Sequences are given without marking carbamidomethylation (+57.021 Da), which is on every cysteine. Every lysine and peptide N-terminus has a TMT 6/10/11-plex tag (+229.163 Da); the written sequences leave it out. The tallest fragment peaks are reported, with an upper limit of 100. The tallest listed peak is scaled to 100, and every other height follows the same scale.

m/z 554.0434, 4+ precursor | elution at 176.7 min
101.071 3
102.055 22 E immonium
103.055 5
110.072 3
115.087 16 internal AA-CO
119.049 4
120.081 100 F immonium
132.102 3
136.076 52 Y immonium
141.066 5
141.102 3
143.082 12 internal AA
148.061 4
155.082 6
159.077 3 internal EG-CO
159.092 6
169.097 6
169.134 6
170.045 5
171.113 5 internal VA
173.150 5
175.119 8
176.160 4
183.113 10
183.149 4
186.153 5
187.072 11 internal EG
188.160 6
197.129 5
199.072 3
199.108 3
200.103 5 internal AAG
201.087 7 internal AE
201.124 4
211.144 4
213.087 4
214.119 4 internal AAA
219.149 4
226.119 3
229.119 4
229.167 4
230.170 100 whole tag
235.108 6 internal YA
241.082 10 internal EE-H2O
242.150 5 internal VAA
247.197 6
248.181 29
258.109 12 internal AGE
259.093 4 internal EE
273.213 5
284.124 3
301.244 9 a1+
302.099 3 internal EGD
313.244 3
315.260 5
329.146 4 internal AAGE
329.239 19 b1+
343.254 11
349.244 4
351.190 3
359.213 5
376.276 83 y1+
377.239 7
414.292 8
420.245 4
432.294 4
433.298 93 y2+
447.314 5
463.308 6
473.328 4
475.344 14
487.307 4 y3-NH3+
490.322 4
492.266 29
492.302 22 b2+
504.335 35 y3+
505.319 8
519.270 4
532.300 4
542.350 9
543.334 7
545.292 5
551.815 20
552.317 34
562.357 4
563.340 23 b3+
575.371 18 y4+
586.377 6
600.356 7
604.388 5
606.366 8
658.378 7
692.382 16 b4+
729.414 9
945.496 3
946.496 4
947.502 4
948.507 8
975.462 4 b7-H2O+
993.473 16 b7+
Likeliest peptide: VYAEEGDFVAAAGEAAGK - 0.99
Molecular formula: C93[13C]8H155N21[15N]2O32 | Calculated mass: 2212.1418 Da | Precursor error: +1.2 ppm | Share of listed intensity explained: 62% | Precursor neutral mass: 2212.144 Da

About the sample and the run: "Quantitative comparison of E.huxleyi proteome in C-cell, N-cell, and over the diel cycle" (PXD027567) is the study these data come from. Sample organism: Emiliania huxleyi. The peptides come from proteins digested with trypsin. Precursors were fragmented using HCD; instrument: Q Exactive HF.